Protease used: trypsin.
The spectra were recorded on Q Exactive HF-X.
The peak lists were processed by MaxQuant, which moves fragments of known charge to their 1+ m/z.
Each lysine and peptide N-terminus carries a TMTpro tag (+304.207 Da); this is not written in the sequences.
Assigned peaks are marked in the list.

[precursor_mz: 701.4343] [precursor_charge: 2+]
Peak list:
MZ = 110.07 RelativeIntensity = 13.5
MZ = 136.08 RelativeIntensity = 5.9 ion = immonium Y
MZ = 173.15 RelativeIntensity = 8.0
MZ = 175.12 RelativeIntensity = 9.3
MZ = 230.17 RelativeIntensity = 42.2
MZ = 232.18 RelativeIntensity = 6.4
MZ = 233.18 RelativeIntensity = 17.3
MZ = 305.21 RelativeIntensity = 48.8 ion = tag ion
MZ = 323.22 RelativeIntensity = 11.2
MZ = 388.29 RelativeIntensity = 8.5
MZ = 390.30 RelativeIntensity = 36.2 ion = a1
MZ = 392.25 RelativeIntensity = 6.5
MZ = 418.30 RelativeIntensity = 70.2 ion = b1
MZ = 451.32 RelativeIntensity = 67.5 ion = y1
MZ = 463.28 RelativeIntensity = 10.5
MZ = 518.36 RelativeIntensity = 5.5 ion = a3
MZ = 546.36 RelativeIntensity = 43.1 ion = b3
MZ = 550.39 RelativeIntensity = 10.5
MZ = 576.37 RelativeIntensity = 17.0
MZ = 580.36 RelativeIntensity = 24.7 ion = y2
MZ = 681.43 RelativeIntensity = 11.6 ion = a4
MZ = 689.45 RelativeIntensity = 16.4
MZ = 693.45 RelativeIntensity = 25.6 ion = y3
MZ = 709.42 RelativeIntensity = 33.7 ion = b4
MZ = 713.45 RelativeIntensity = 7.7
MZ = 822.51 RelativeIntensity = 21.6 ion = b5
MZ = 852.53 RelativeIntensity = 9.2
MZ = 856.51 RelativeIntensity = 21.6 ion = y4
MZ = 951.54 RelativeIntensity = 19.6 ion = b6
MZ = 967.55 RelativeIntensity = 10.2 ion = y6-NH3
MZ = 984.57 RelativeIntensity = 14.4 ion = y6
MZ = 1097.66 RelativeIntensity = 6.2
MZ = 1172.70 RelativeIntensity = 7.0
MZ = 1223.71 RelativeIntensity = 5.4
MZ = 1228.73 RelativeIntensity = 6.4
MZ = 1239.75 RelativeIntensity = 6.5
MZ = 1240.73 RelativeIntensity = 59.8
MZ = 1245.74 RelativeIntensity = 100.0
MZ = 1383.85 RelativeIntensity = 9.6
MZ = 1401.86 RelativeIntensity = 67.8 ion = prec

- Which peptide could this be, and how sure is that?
  LAGYLEK [high, 98%]